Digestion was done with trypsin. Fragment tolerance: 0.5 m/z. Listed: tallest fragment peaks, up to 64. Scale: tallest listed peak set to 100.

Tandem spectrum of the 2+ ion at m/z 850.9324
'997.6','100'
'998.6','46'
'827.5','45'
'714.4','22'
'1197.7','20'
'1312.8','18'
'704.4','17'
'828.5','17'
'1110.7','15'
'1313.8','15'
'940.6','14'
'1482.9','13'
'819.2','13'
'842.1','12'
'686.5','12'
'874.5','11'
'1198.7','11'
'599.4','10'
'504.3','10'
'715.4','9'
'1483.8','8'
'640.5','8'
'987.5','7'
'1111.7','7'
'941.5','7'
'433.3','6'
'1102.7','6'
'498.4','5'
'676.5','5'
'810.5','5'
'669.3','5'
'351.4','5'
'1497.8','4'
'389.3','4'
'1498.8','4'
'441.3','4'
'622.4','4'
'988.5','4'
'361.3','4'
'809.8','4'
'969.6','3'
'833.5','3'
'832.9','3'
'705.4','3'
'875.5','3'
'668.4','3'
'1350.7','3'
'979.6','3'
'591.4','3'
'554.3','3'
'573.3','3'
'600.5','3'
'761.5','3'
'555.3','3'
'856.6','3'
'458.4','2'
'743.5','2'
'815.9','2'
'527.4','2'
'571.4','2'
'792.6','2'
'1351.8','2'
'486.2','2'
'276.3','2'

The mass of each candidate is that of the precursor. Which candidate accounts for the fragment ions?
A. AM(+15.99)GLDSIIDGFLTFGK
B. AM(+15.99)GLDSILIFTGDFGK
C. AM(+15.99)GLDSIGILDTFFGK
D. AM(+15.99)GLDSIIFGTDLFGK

C
Number of matched b and y ions: 15 for A, 15 for B, 23 for C and 15 for D.

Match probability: 0.99
Peak assignments:
- b3, 276.3
- y3, 351.4
- a4, 361.3
- b4, 389.3
- b5-18, 486.2
- y4, 498.4
- b5, 504.3
- b6-18, 573.3
- b6, 591.4
- y5, 599.4
- y5+i, 600.5
- a7, 676.5
- b7-18, 686.5
- b7, 704.4
- b7+i, 705.4
- y6, 714.4
- y6+i, 715.4
- b8-18, 743.5
- b8, 761.5
- y7-17, 810.5
- y7, 827.5
- y7+i, 828.5
- precursor-18^2, 842.1
- b9-18, 856.6
- b9, 874.5
- b9+i, 875.5
- y8, 940.6
- y8+i, 941.5
- b10-18, 969.6
- y9-18, 979.6
- b10, 987.5
- b10+i, 988.5
- y9, 997.6
- y9+i, 998.6
- b11, 1102.7
- y10, 1110.7
- y10+i, 1111.7
- y11, 1197.7
- y11+i, 1198.7
- y12, 1312.8
- y12+i, 1313.8
- b13, 1350.7
- b13+i, 1351.8
- y14, 1482.9
- y14+i, 1483.8
- b14, 1497.8
- b14+i, 1498.8